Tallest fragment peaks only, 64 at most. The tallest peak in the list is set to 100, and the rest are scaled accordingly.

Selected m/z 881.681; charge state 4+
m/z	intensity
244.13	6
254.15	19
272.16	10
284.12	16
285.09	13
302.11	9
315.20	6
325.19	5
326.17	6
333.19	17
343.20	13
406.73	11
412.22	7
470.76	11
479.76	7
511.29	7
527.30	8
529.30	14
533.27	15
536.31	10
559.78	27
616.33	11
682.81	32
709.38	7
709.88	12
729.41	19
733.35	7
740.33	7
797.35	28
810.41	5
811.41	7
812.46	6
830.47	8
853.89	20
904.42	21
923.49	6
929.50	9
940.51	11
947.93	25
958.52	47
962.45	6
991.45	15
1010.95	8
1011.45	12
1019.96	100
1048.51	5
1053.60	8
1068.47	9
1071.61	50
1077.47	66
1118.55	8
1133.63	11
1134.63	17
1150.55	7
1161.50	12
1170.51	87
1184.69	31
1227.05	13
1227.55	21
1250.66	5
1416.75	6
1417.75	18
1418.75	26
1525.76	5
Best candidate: KDATLSLTQLIWDGSSTINDMDRTQAEAESAR (firm, 99%)
Modifications: none; Molecular formula: C146H239N43O56S; Explained intensity: 79%; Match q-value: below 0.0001; Source protein: Outer membrane efflux protein (VSAL_II0019, B6EQ11); Residues: 89-120; Residues whose order the peaks leave open: K1-D2, A3-L5, M21-D22, T24-Q25, A26-E27, A28-E29, S30-R32
Identified fragments: 244.13 (b2+); 302.11 (int(WD)); 325.19 (int(LTQ-H2O)); 333.19 (y3+); 343.20 (int(LTQ)); 406.73 (b8-H2O++); 470.76 (b9-H2O++); 479.76 (b9++); 511.29 (b5-H2O+); 527.30 (b10-H2O++); 529.30 (b5+); 533.27 (y5+); 536.31 (b10++); 559.78 (y10++); 616.33 (b6+); 682.81 (y12++); 729.41 (b7+); 733.35 (y7+); 740.33 (y13++); 797.35 (y14++); 830.47 (b8+); 853.89 (y15++); 904.42 (y16++); 940.51 (b9-H2O+); 947.93 (y17++); 958.52 (b9+); 962.45 (y9+); 991.45 (y18++); 1010.95 (y19-H2O++); 1011.45 (y19-NH3++); 1019.96 (y19++); 1053.60 (b10-H2O+); 1068.47 (y20-H2O++); 1071.61 (b10+); 1077.47 (y20++); 1118.55 (y10+); 1161.50 (y21-H2O++); 1170.51 (y21++); 1184.69 (b11+); 1227.05 (y22++); 1227.55 (y22++ M+1)

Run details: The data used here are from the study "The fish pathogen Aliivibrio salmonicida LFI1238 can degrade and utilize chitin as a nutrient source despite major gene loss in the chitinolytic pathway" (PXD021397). The sample material stems from Aliivibrio salmonicida LFI1238. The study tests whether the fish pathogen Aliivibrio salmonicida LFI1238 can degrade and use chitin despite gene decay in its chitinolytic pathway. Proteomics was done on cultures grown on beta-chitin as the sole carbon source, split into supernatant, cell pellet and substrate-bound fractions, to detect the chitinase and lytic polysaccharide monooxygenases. Recorded for this sample: strain: LFI1238; medium: minimal medium with 1% beta-chitin as sole carbon source; time: mid-exponential phase. For digestion, trypsin was used. The instrument in this experiment was Q Exactive; ions were fragmented by HCD.